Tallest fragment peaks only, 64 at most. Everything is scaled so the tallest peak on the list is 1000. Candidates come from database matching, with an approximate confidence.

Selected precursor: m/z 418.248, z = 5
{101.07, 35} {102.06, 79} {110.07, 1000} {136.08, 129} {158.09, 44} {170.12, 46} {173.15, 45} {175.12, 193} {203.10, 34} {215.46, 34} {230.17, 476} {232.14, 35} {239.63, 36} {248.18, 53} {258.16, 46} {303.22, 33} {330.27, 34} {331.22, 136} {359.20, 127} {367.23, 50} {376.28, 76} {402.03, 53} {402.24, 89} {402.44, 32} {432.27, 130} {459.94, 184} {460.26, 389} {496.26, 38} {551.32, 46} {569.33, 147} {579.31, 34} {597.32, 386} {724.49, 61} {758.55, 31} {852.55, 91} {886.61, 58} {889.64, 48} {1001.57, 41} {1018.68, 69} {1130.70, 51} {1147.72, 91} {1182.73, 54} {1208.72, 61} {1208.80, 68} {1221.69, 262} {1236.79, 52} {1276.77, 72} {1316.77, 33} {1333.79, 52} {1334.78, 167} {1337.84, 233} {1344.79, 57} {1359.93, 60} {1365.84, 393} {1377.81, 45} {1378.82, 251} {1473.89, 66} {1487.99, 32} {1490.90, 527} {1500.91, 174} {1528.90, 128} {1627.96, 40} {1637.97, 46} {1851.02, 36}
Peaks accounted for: 175.12 y(1)+ | 889.64 y(3)+ | 1018.68 y(4)+ | 1147.72 y(5)+ | 1276.77 y(6)+ | 1377.81 y(7)+ | 459.94 y(7)+++ | 1490.90 y(8)+ | 1627.96 y(9)+ | 331.22 b(1)+ | 460.26 b(2)+ | 597.32 b(3)+ | 158.09 y(1)-NH3+ | 1130.70 y(5)-NH3+ | 579.31 b(3)-H2O+ | 303.22 a(1)+ | 432.27 a(2)+ | 569.33 a(3)+ | 102.06 E immonium | 110.07 H immonium | 230.17 whole tag
Proposed peptide: (+229.16)-TEHLTEEEK(+229.16)K(+229.16)R 0.99
Modified residues: a TMT 6/10/11-plex tag on the N-terminus, a TMT 6/10/11-plex tag on K9 and a TMT 6/10/11-plex tag on K10; Monoisotopic mass: 2086.1991 Da; Source protein: Ankyrin repeat domain-containing protein 13A (ANKRD13A, Q8IZ07)

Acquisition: Species sampled: Homo sapiens. The sample: strain: iPSC line with NKX2-1 GFP and SFTPC tdTomato reporters; material: iPSC-derived alveolar epithelial type 2 cells; genotype: doxycycline-inducible KRAS G12D in AAVS1; extract: whole proteome; tmt mix: doxycycline vs vehicle. Digestion was done with trypsin. Mass spectrometer: Q Exactive HF-X. Peaks come from MaxQuant's processed lists, in which most multiply charged fragments are given as 1+.